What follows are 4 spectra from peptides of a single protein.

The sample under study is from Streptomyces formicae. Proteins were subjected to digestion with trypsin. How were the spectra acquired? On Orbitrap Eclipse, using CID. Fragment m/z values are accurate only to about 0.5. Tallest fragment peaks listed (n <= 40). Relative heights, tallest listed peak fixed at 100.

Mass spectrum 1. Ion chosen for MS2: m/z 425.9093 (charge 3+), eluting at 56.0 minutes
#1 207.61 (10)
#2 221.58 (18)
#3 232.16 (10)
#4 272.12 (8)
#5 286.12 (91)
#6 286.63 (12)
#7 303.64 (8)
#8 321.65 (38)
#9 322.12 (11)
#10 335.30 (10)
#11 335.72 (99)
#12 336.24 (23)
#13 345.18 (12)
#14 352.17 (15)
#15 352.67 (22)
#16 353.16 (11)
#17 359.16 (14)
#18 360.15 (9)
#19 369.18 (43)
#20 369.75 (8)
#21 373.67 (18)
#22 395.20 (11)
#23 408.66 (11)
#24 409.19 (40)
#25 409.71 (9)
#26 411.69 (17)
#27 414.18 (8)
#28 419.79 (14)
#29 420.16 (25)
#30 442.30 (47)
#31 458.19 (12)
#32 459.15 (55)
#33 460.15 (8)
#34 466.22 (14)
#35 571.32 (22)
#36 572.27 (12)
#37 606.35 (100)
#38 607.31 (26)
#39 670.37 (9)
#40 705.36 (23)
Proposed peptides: {"[TMTpro]-HEVFNLGR": 0.99}
Ion assignments: 606.35 -> y5 | 335.72 -> b3^2 | 286.12 -> b2^2 | 459.15 -> y4 | 442.30 -> b1 | 409.19 -> b4^2 | 607.31 -> y5 M+1 | 420.16 -> prec-H2O^3 | 705.36 -> y6 | 571.32 -> b2 | 221.58 -> b1^2 or y4-NH3^2 | 466.22 -> b5^2 | 345.18 -> y3 | 232.16 -> y2 | 670.37 -> b3 | 414.18 -> a1 | 460.15 -> y4 M+1 | 303.64 -> y5^2

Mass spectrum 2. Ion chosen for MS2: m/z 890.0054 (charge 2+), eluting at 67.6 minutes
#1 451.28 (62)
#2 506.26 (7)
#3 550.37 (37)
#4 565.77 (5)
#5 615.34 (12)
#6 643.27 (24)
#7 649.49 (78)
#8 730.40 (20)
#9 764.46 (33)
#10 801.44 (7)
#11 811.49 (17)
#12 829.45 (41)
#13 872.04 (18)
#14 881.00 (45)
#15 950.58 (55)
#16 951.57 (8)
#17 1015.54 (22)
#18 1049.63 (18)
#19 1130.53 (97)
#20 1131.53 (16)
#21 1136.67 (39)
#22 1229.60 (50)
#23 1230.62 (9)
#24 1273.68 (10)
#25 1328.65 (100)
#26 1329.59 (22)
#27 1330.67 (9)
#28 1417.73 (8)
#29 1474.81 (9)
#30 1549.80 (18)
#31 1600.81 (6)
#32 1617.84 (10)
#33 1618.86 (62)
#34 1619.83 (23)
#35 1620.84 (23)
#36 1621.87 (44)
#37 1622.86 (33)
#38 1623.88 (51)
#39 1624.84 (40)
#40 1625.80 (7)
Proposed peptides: {"[TMTpro]-GSGHSVWDVVK[TMTpro]": 0.99}
Ion assignments: 1328.65 -> b10 | 1130.53 -> b8 | 649.49 -> y3 | 451.28 -> y1 | 950.58 -> y5 | 1229.60 -> b9 | 881.00 -> prec-H2O^2 | 829.45 -> b6 | 1136.67 -> y7 | 550.37 -> y2 | 764.46 -> y4 | 643.27 -> b4 | 1015.54 -> b7 | 1329.59 -> b10 M+1 | 730.40 -> b5 | 1049.63 -> y6 | 811.49 -> b6-H2O | 1131.53 -> b8 M+1 | 615.34 -> a4 | 1273.68 -> y8 | 1230.62 -> b9 M+1 | 1417.73 -> y10 | 951.57 -> y5 M+1 | 801.44 -> a6 | 506.26 -> b3 | 565.77 -> b8^2

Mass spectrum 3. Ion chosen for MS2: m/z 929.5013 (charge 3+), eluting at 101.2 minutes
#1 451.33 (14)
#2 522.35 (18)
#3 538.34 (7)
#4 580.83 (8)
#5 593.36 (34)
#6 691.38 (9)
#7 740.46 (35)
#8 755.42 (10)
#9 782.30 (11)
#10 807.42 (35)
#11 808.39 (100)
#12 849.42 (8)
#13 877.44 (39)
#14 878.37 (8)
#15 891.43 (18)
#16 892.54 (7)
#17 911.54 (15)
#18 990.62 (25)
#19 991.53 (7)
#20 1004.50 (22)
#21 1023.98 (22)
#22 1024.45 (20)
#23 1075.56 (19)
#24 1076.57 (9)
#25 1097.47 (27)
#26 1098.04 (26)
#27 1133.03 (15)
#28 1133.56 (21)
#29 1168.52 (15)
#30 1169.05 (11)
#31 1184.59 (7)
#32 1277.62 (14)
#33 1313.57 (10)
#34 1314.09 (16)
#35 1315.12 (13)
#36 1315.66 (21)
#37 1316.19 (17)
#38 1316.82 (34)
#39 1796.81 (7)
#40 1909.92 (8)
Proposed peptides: {"[TMTpro]-DAAETVLASDSFDAVLHFAAK[TMTpro]": 0.99}
Ion assignments: 877.44 -> y5 | 740.46 -> y4 | 593.36 -> y3 | 1097.47 -> b18^2 | 990.62 -> y6 | 1004.50 -> b7 | 1023.98 -> b17^2 | 1133.56 -> b19^2 | 1075.56 -> b8 | 522.35 -> y2 | 891.43 -> b6 | 1168.52 -> b20^2 | 1277.62 -> b10 | 451.33 -> y1 | 755.42 -> y11^2 | 691.38 -> b4 | 1076.57 -> b8 M+1 | 1909.92 -> b16 | 878.37 -> y5 M+1 | 580.83 -> y8^2 | 849.42 -> b14^2 | 1796.81 -> b15 | 538.34 -> b8^2 | 991.53 -> y6 M+1 | 892.54 -> b6 M+1 | 1184.59 -> y20^2

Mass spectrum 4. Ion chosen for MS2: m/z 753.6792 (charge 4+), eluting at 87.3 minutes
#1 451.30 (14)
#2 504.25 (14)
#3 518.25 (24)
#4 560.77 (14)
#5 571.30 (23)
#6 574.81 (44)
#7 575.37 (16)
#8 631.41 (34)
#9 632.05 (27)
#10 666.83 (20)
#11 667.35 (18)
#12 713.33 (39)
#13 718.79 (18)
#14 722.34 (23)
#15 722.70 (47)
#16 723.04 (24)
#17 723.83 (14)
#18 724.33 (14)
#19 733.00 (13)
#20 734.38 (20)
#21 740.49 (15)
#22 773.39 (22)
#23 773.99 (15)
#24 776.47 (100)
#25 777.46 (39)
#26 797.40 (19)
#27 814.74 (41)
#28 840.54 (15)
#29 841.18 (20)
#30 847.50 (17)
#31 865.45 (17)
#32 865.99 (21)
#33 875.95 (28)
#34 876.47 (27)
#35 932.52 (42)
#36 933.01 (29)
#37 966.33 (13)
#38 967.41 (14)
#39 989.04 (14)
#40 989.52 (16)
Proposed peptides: {"[TMTpro]-HEPETHLIANVLAVAAGHAPEVK[TMTpro]": 0.99}
Ion assignments: 776.47 -> y4 | 722.70 -> b18^3 | 574.81 -> b7^2 | 932.52 -> y16^2 | 814.74 -> y21^3 | 777.46 -> y4 M+1 | 631.41 -> b8^2 | 875.95 -> y15^2 | 518.25 -> b6^2 | 571.30 -> b2 | 773.39 -> b11^2 | 734.38 -> y12^2 | 666.83 -> b9^2 | 797.40 -> b4 | 865.45 -> b13^2 | 847.50 -> y5 | 840.54 -> y14^2 | 451.30 -> y1 | 989.04 -> y17^2

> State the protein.
UDP-glucose 4-epimerase (KY5_0697c, A0A291Q2J6).

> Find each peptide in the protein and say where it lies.
DAAETVLASDSFDAVLHFAAK (54-74), HEPETHLIANVLAVAAGHAPEVK (180-202), HEVFNLGR (241-248), GSGHSVWDVVK (249-259).

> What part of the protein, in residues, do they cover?
Coverage by residue: 63 of 317 (20%).